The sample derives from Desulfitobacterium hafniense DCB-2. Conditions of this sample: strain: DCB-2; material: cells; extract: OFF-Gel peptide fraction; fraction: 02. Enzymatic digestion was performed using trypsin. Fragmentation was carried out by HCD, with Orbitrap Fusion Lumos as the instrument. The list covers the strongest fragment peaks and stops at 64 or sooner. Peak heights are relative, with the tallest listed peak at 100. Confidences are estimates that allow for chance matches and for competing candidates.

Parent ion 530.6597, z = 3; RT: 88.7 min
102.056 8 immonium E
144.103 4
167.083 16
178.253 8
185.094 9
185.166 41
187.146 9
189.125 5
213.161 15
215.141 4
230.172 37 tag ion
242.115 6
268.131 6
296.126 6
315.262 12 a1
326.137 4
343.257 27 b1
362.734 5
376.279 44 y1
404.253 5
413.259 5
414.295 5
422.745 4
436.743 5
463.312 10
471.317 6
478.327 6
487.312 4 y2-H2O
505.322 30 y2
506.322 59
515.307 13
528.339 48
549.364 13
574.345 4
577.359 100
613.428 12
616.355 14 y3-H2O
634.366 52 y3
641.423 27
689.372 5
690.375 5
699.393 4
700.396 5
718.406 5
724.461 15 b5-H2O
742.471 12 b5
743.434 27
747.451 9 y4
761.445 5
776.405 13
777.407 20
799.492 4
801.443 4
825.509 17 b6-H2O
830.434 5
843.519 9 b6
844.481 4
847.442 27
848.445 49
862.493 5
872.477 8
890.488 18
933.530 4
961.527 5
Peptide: (tmt)-LLTQGTIEEK(tmt)
Match probability: 99%
Modified residues: a TMT 6/10/11-plex tag on the N-terminus and a TMT 6/10/11-plex tag on K10 | Monoisotopic mass: 1588.9442 Da | Precursor error: +8.2 ppm | Share of listed intensity explained: 30% | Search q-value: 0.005 | Species: Desulfitobacterium hafniense | Precursor neutral mass: 1588.957 Da